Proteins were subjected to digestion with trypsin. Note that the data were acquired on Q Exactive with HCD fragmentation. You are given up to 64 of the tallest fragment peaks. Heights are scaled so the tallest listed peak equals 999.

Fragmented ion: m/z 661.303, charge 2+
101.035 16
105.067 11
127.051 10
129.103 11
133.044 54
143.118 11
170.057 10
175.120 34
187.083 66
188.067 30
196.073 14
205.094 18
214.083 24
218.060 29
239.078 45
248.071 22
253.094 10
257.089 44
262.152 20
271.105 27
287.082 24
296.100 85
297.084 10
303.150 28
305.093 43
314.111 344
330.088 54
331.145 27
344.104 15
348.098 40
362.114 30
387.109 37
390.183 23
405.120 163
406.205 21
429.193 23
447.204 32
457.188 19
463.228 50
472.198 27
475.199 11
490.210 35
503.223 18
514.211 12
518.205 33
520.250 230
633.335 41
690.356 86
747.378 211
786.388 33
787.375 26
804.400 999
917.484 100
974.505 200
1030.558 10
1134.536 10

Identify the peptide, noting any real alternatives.
- [Carbamyl]-GSC[Carbamidomethyl]GIGGGIGGGSSR - probable

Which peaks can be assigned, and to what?
101.035 -> b1, 133.044 -> immonium C(cam), 170.057 -> b2-H2O, 175.120 -> y1, 188.067 -> b2, 218.060 -> internal C[Carbamidomethyl]G, 248.071 -> internal SC[Carbamidomethyl], 262.152 -> y2, 287.082 -> internal SC[Carbamidomethyl]G-H2O, 305.093 -> internal SC[Carbamidomethyl]G, 330.088 -> b3-H2O, 331.145 -> internal C[Carbamidomethyl]GI, 348.098 -> b3, 387.109 -> b4-H2O, 405.120 -> b4, 406.205 -> y4, 463.228 -> y5, 490.210 -> a5, 503.223 -> y6-NH3, 518.205 -> b5, 520.250 -> y6, 633.335 -> y7, 690.356 -> y8, 747.378 -> y9, 786.388 -> y10-H2O, 787.375 -> y10-NH3, 804.400 -> y10, 917.484 -> y11, 974.505 -> y12, 1134.536 -> y13

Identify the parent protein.
Keratin, type I cytoskeletal 14 (KRT14, P02533), residues 16 to 30 (not unique: other genes encoding it, 1).